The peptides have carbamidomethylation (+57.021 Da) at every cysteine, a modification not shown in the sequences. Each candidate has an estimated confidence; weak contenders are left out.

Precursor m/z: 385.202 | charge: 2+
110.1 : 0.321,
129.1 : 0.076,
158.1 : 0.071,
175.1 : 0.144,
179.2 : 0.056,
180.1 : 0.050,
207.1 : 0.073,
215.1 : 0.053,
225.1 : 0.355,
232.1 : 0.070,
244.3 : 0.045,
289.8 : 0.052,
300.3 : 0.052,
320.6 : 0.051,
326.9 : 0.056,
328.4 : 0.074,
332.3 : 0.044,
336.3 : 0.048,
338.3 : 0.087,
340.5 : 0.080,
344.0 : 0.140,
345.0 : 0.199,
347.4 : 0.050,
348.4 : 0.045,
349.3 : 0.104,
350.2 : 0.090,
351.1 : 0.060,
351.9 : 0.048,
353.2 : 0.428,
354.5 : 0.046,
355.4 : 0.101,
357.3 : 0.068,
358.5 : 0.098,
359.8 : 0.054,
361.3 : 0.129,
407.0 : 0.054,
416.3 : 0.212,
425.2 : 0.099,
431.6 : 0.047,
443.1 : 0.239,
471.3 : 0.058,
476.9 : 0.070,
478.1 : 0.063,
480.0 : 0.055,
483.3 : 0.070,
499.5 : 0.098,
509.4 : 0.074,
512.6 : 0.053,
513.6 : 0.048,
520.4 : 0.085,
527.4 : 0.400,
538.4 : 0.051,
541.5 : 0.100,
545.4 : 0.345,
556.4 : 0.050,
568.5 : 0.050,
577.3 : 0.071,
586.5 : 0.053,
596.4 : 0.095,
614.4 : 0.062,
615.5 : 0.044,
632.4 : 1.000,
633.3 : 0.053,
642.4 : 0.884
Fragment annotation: 632.4 is y6, 225.1 is b2, 545.4 is y5, 416.3 is y4, 175.1 is y1, 425.2 is b4, 520.4 is b5-18, 207.1 is b2-18, 158.1 is y1-17, 577.3 is b6-18, 232.1 is y2, 614.4 is y6-18, 215.1 is y2-17, 633.3 is y6 M+1, 538.4 is b5, 336.3 is b3-18
Best match: HST[Formyl]AIGR
Estimated confidence: 90%
Competing matches: none close
Chemical formula: C31H52N12O11
Intensity explained: 34%
Cleavages seen: 6 of 6
From protein: Gap junction beta-1 protein (Gjb1, P28230)
Residues: 16-22
Taxon: Mus musculus
Precursor neutral mass: 768.389 Da
Order not shown by the fragments: none

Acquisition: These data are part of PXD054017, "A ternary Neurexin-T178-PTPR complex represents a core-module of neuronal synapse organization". The study's record names Mus musculus and Rattus norvegicus. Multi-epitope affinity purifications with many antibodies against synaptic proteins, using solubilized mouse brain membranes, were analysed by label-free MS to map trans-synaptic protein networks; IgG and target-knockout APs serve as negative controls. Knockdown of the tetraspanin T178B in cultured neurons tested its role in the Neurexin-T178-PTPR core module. Protease used: trypsin. Ions fragmented via CID. Low-resolution MS/MS; allow 0.5 m/z on fragment masses.